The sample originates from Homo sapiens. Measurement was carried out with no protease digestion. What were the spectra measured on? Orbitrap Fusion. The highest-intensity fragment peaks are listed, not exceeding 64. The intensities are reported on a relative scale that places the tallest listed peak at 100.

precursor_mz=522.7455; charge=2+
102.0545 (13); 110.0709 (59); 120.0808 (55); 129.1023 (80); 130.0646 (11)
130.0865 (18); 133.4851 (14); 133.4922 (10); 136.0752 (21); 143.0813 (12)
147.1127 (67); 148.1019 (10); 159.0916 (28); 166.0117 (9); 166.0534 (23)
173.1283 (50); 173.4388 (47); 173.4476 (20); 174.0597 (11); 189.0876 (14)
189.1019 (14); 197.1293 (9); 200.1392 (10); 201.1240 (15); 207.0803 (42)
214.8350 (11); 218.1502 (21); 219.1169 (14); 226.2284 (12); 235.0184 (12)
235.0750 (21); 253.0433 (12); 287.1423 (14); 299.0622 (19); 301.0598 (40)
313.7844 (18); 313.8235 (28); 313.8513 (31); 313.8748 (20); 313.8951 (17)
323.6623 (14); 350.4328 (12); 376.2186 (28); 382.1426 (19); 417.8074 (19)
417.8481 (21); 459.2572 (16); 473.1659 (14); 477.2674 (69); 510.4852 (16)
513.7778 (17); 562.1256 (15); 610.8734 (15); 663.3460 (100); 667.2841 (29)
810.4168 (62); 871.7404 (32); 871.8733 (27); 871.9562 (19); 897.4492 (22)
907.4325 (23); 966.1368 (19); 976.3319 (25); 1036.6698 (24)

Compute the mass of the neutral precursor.
Result 1043.476 Da; calc: (m/z − 1.00728) × 2.

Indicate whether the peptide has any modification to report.
Yes, list oxidation on M1.

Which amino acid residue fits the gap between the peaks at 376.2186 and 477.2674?
The gap is 101.0488, which matches threonine (T), residue mass 101.0477.

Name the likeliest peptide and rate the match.
#1 M[+15.9949]SFWTGTAK [confident]

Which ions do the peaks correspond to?
120.0808: Imm-F; 129.1023: y1-H2O; 130.0865: y1-NH3; 147.1127: y1; 159.0916: Imm-W; 200.1392: y2-H2O; 201.1240: y2-NH3; 207.0803: a2; 218.1502: y2; 235.0750: b2; 323.6623: y6-NH3(2+); 376.2186: y4; 382.1426: b3; 459.2572: y5-H2O; 477.2674: y5; 663.3460: y6; 810.4168: y7; 897.4492: y8

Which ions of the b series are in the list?
b2 and b3.

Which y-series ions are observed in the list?
y1, y2, y4, y5, y6, y7 and y8.